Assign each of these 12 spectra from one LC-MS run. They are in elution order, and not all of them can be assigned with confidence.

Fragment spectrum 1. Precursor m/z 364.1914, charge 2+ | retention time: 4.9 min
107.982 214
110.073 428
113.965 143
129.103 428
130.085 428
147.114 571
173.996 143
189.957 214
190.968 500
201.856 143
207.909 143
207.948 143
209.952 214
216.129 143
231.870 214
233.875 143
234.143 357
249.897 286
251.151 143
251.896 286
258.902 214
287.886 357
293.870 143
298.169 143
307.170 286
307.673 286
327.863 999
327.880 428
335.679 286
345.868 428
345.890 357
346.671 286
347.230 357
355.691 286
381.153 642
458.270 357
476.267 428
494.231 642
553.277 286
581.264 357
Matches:
1) GGHELSK	secure
Ion assignments: b4 at 381.153, b5 at 494.231, y1 at 147.114, imm H at 110.073, y1-H2O at 129.103, y1-NH3 at 130.085, y4 at 476.267, y2 at 234.143, y3 at 347.230, b6 at 581.264, y5^2 at 307.170, y6^2 at 335.679, y5-H2O^2 at 298.169

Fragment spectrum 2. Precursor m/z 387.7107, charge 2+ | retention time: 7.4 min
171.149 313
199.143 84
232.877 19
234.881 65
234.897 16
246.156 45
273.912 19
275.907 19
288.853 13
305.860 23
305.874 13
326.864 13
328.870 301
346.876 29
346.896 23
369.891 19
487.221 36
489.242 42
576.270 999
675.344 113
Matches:
1) VVSNEAR	favoured
Ion assignments: y5 at 576.270, a2 at 171.149, y6 at 675.344, b2 at 199.143, y2 at 246.156, y4 at 489.242

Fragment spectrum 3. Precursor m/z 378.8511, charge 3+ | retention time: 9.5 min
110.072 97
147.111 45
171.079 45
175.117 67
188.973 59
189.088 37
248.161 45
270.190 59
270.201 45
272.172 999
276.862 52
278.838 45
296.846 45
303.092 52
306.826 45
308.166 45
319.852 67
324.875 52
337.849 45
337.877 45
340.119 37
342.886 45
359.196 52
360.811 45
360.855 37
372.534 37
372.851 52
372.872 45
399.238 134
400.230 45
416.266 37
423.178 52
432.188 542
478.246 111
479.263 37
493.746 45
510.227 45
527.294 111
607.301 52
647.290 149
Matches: no reliable match

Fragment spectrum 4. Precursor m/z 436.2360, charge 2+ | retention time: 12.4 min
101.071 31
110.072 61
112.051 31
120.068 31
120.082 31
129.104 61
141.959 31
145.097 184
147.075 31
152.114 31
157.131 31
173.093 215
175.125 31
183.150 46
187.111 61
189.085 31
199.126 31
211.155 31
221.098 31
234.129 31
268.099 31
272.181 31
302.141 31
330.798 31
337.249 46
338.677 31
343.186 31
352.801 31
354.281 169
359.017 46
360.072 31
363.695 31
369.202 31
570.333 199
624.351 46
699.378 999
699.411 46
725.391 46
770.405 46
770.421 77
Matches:
1) TAEGRPLAG	favoured
Ion assignments: y7 at 699.378, b2 at 173.093, y6 at 570.333, a2 at 145.097, y8 at 770.421, b7 at 725.391, y2 at 147.075

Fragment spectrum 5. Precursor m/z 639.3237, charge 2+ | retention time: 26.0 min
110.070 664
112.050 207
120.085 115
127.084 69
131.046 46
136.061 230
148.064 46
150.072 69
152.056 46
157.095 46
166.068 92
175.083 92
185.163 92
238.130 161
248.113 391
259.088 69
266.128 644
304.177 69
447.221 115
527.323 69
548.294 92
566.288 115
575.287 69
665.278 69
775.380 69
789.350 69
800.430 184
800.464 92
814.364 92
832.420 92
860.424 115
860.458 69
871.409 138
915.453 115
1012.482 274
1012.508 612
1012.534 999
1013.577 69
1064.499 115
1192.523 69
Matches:
1) GAHPDWSPAAIR	probable
Ion assignments: imm H at 110.070, y9 at 1012.508, b3-H2O at 248.113, y7 at 800.430, a3 at 238.130, y8 at 915.453, y5 at 527.323, y10^2 at 575.287

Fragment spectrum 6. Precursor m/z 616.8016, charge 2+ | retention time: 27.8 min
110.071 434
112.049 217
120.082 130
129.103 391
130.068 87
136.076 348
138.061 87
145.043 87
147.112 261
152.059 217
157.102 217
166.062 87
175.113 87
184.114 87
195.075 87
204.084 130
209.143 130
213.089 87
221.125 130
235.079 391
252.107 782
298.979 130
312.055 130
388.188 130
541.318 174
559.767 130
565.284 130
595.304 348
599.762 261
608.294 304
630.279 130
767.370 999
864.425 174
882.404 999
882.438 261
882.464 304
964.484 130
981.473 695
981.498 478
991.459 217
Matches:
1) NHVDGWTTFR	probable
Ion assignments: y6 at 767.370, y7 at 882.404, b2 at 252.107, y8 at 981.473, imm H at 110.071, b2-NH3 at 235.079, imm F at 120.082, y9^2 at 559.767

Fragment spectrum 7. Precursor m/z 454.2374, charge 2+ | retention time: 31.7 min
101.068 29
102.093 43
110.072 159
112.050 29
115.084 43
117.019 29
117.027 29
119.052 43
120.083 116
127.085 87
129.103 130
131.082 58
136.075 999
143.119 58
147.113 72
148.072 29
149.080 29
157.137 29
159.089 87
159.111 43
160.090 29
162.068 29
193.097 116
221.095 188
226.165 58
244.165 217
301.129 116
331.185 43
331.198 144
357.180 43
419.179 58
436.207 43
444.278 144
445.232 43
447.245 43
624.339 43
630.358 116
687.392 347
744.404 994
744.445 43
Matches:
1) YGGWLSPK	secure
Ion assignments: imm Y at 136.075, y7 at 744.404, y6 at 687.392, y2 at 244.165, b2 at 221.095, y3 at 331.198, y4 at 444.278, y1-H2O at 129.103, a2 at 193.097, internal-GGW at 301.129, y5 at 630.358, imm W at 159.089, y1 at 147.113, prec-H2O^2 at 445.232

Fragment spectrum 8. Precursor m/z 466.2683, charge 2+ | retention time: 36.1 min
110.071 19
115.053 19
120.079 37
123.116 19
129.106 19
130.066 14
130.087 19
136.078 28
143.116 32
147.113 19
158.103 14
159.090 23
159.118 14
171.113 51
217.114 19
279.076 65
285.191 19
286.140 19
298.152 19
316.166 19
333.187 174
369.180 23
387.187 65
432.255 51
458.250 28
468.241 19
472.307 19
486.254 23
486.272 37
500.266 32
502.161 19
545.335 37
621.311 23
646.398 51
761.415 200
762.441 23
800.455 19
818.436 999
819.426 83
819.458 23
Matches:
1) IGDTLVWK	secure
Ion assignments: y7 at 818.436, y6 at 761.415, y2 at 333.187, b4 at 387.187, b2 at 171.113, y3 at 432.255, y5 at 646.398, y4 at 545.335, a2 at 143.116, b5 at 500.266, imm W at 159.090, b4-H2O at 369.180, y1-NH3 at 130.087, y1 at 147.113, b3 at 286.140, y2-NH3 at 316.166

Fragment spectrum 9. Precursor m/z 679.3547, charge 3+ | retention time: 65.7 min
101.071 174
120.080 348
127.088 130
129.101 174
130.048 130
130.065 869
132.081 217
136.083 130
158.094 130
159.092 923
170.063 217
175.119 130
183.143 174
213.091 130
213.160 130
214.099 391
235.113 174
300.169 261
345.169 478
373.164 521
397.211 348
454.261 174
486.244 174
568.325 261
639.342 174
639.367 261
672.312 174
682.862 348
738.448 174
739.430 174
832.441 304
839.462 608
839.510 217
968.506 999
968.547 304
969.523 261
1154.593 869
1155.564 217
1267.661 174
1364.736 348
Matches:
1) WWLGEPLWETVANHGLK	secure
Ion assignments: y9 at 968.506, imm W at 159.092, y10 at 1154.593, y8 at 839.462, b2 at 373.164, a2 at 345.169, y12^2 at 682.862, y12 at 1364.736, y15^2 at 832.441, internal-WL at 300.169, y5 at 568.325, y6 at 639.367, y1-H2O at 129.101, b3 at 486.244, b5 at 672.312, y11 at 1267.661

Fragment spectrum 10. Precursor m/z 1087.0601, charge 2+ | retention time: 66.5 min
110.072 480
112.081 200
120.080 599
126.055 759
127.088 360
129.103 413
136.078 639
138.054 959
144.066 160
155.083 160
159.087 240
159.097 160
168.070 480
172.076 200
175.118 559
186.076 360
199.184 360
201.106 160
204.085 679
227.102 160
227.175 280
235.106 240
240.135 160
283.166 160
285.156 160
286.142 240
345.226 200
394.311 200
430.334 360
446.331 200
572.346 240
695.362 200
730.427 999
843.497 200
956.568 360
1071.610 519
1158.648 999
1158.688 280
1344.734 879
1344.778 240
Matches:
1) IIGNMGDQWSDLLGTNIGLR	probable
Ion assignments: y7 at 730.427, y11 at 1158.648, y12 at 1344.734, y1 at 175.118, y10 at 1071.610, a2 at 199.184, b2 at 227.175, y5 at 572.346, y3 at 345.226, y8 at 843.497, internal-IGN at 285.156

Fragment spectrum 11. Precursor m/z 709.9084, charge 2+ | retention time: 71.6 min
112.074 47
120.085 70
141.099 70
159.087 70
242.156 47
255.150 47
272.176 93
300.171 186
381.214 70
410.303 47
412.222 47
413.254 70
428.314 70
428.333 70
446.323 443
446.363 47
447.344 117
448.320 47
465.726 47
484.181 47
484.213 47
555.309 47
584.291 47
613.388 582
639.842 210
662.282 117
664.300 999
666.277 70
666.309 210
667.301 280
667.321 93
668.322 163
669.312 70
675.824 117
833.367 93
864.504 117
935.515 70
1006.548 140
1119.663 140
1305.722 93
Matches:
1) IWLAAIQELFSK	favoured
Ion assignments: b2 at 300.171, y9 at 1006.548, y10 at 1119.663, a2 at 272.176, y11 at 1305.722, y3 at 381.214, b3 at 413.254, y8 at 935.515

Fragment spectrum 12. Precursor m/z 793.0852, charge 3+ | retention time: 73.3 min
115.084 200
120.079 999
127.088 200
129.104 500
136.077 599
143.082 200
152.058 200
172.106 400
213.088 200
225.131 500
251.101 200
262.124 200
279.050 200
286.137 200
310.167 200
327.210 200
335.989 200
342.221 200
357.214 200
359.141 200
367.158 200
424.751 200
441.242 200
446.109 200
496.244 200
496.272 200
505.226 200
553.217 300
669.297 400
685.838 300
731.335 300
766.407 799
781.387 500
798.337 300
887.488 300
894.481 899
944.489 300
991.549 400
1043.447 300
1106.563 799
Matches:
1) IPVPFPDPAGDYTLLIGDWYK	uncertain
Ion assignments: imm F at 120.079, y7 at 894.481, b7 at 766.407, b11 at 1106.563, imm Y at 136.077, y6 at 781.387

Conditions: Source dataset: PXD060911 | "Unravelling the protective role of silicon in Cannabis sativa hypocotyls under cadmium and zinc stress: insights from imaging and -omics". Organism(s): Cannabis sativa. Sample conditions: material: hypocotyl; treatment: control. Protease used: trypsin. For these measurements the instrument was TripleTOF 6600 and fragmentation was done by CID.